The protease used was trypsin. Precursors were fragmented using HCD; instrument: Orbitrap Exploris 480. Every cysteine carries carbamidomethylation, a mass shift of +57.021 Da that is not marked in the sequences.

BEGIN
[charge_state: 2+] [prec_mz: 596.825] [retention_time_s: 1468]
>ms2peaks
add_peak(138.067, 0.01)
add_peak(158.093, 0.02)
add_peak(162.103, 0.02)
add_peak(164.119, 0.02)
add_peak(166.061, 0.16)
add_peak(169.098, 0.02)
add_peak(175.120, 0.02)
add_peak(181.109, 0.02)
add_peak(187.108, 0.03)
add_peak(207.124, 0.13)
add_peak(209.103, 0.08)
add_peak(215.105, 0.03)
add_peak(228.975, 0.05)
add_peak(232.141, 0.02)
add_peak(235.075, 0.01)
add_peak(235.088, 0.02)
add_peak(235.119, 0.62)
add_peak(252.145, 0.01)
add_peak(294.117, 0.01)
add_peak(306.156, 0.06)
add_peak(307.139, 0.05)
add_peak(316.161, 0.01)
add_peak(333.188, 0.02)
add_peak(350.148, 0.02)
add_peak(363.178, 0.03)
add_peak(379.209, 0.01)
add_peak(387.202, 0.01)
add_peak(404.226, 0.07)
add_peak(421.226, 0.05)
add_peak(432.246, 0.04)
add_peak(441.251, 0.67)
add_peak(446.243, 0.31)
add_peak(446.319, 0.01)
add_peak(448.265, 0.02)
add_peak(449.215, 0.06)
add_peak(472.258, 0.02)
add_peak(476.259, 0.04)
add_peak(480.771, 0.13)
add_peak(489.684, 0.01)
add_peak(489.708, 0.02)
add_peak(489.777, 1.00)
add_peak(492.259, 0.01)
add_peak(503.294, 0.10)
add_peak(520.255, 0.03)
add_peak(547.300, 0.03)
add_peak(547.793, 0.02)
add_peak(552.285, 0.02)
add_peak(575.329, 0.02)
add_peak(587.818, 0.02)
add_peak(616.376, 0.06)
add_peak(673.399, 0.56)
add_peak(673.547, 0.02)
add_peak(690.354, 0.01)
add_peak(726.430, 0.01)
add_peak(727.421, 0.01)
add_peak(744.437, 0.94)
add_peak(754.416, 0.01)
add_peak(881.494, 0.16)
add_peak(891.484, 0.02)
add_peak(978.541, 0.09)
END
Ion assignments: y1 +R at 175.120 | y2 +G at 232.141 | y3 +T at 333.188 | y4 +A at 404.226 | y5 +V at 503.294 | y6 +L at 616.376 | y7 +G at 673.399 | y8 +A at 744.437 | y9 +H at 881.494 | y9^2+ at 441.251 | y10 +P at 978.541 | y10^2+ at 489.777 | b2 +VD at 215.105 | b4 +PH at 449.215 | b5 +A at 520.255 | b7 +GL at 690.354 | y1-17 at 158.093 | y3-17 at 316.161 | y4-17 at 387.202 | y8-18 at 726.430 | y9-18^2+ at 432.246 | y10-18^2+ at 480.771 | b10-18^2+ at 472.258 | a2 at 187.108 | a5 at 492.259 | precursor-18^2+ at 587.818 | internal-HA-28 at 181.109 | internal-PH-28 at 207.124 | internal-HA at 209.103 | internal-PH at 235.119 | internal-PHA at 306.156 | internal-DPH at 350.148 | internal-PHAG at 363.178 | internal-HAGL at 379.209 | internal-PHAGL at 476.259 | internal-PHAGLV at 575.329
Potential peptides:
- VDPHAGLVATGR - high
Molecular formula: C51H85N17O16
Calculated mass: 1191.6360 Da